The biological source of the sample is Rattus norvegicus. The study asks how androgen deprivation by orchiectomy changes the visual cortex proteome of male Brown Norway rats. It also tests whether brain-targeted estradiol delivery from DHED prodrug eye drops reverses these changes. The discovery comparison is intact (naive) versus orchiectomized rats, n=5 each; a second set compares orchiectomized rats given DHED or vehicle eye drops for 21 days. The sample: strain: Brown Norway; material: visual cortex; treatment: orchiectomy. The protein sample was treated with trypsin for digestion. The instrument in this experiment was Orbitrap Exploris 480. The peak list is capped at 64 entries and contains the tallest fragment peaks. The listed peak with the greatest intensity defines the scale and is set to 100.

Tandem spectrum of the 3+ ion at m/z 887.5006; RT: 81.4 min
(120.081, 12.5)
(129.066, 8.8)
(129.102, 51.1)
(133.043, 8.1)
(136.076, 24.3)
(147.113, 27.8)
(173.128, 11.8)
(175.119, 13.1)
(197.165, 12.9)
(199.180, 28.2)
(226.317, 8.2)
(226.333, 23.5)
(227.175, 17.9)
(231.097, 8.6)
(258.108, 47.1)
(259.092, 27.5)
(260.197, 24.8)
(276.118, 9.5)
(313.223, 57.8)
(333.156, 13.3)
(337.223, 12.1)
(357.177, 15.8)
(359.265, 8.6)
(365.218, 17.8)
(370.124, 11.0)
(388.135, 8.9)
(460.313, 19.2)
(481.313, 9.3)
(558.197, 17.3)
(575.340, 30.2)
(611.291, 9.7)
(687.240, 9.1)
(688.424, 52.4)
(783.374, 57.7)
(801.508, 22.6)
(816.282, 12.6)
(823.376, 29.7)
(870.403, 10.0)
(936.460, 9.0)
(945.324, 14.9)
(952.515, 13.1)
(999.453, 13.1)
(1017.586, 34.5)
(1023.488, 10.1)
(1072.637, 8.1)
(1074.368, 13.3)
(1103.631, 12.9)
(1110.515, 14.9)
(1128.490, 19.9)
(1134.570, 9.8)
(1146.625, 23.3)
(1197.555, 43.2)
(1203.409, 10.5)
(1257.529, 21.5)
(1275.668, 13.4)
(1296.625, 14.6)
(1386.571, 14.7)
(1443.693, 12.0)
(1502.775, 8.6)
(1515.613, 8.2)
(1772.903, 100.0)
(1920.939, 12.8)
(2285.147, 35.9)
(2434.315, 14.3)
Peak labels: 147.11 = y1+, 260.20 = y2+, 1103.63 = y10+, 2434.32 = y23+, 227.18 = b2+, 129.10 = y1-H2O+, 952.52 = b10-NH3+, 575.34 = b12-H2O++, 199.18 = a2+, 120.08 = imm(F)
Best candidate: ILTGGADKNVVVFDKSTEQILATLK
P(correct): 0.60
Precursor neutral mass: 2659.480 Da
Probably mixed in: KAIPAGC[Carbamidomethyl]GDEEEEEEESILDTVLK [z=3] - 313.22 = b3+, 359.27 = y3+, 460.31 = y4+, 481.31 = b5+, 688.42 = y6+, 801.51 = y7+, 999.45 = b10+, 1017.59 = y9+, 1146.63 = y10+, 1275.67 = y11+